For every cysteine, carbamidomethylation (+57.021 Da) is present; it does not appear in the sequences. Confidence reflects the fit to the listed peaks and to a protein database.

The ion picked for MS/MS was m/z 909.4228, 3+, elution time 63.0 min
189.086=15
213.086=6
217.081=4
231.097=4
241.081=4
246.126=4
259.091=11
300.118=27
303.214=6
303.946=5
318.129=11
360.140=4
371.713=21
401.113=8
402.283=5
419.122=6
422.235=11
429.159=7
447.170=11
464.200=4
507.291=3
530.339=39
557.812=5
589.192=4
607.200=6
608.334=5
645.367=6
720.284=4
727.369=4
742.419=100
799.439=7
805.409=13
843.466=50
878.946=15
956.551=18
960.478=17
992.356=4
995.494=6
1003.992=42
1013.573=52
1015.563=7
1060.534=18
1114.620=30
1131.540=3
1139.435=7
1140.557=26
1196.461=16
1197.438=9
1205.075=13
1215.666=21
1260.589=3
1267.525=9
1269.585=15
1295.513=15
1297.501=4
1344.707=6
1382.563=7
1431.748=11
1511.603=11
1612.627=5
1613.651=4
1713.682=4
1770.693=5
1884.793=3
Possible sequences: unidentified
Observed mass: 2725.247 Da

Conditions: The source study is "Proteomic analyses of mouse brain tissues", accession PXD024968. Source organism: Mus musculus. Cleavage enzyme: trypsin. The instrument in this experiment was Q Exactive HF; ions were fragmented by HCD.